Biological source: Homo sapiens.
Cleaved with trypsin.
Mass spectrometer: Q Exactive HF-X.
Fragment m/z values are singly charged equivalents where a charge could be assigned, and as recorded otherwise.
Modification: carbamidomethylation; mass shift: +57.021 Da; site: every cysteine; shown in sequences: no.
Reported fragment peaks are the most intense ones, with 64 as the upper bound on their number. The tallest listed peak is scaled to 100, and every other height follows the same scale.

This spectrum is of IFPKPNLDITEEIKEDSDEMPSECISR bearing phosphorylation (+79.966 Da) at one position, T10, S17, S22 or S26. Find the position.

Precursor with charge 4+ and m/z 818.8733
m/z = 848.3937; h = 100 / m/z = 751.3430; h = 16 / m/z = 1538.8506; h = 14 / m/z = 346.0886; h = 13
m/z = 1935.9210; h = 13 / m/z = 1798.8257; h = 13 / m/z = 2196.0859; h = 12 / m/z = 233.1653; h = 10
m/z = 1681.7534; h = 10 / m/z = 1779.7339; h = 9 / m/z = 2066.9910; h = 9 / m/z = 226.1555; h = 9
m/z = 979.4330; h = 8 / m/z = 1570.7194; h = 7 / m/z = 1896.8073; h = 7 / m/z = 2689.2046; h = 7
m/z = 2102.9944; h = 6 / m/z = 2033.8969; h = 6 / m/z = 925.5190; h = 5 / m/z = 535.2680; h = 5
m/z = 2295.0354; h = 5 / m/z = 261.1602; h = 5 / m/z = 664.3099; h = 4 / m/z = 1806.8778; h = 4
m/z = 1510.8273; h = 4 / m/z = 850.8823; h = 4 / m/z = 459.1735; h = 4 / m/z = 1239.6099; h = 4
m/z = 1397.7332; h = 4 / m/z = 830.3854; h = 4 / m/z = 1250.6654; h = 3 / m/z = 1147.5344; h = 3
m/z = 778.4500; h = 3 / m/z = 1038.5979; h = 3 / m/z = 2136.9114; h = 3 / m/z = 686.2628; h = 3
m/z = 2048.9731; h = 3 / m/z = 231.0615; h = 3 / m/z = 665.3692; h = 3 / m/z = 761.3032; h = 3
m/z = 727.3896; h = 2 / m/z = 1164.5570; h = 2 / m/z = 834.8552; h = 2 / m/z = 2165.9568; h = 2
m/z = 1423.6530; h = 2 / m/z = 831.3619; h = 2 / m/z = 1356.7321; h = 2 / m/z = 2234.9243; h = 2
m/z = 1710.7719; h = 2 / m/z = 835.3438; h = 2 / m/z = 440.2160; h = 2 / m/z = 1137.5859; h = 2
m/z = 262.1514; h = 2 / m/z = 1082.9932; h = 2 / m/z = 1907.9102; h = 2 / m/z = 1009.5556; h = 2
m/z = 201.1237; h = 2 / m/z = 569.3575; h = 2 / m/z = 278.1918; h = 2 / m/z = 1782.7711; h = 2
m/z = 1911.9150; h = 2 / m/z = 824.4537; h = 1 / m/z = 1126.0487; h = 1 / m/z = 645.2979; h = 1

The peptide is IFPKPNLDITEEIKEDS[+79.9663]DEMPSECISR, with the modification on S17. With the modification on S17 there is a fit to y6 at 751.3430, y7 at 848.3937 and y8 at 979.4330; with it on S22 there is not. Checked against b12 at 1397.7332 and b13 at 1510.8273: S17 fits, no fit for T10. S17, not S26, is consistent with y6 at 751.3430, y7 at 848.3937 and y8 at 979.4330.

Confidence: probable
Marked peaks: 848.3937 [y7], 751.3430 [y6], 2196.0859 [b19-H3PO4], 233.1653 [a2], 226.1555 [internal PK], 979.4330 [y8], 2689.2046 [y23-H3PO4], 925.5190 [b8], 535.2680 [y4], 261.1602 [b2], 664.3099 [y5], 1510.8273 [b13], 1397.7332 [b12], 830.3854 [y7-H2O], 1250.6654 [b11-H2O], 1147.5344 [b19++], 1038.5979 [b9], 2136.9114 [y18-H3PO4], 831.3619 [y7-NH3], 440.2160 [internal PNLD], 262.1514 [y2], 1082.9932 [b18++], 201.1237 [internal IS]